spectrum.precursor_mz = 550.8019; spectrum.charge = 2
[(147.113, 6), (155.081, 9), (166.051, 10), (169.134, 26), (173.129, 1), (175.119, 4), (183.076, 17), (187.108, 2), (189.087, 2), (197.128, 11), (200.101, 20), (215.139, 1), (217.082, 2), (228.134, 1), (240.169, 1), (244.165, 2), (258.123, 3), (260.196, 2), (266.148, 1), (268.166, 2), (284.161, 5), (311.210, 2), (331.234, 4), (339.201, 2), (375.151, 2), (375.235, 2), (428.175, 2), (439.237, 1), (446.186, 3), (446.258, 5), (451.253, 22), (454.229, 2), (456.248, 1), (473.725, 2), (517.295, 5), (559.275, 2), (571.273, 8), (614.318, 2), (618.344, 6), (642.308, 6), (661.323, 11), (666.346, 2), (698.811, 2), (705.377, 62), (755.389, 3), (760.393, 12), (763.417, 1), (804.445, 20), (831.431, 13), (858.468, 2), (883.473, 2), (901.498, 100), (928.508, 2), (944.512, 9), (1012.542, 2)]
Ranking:
* AQPVSTADALK	0.99
Modifications: none | Chemical formula: C47H81N13O17 | Calculated mass: 1099.5873 Da | Error: +1.7 ppm | Share of listed intensity explained: 73% | Cleavages seen: 9 of 10 | Precursor neutral mass: 1099.589 Da | Order taken from the database: A1-Q2
Fragment assignments: 901.498 (y9) | 705.377 (y7) | 169.134 (internal PV-CO) | 451.253 (y9++) | 804.445 (y8) | 200.101 (b2) | 183.076 (b2-NH3) | 197.128 (internal PV) | 571.273 (internal PVSTAD) | 147.113 (y1) | 618.344 (y6) | 517.295 (y5) | 284.161 (internal PVS) | 446.258 (y4) | 331.234 (y3) | 260.196 (y2) | 375.151 (internal STAD) | 1012.542 (y10-NH3) | 189.087 (internal ST) | 187.108 (internal VS) | 266.148 (internal PVS-H2O)

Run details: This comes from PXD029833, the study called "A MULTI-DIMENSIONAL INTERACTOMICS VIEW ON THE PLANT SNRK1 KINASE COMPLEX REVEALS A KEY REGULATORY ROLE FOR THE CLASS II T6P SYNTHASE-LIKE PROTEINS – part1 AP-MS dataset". Biological source: Arabidopsis thaliana. The protease used was trypsin.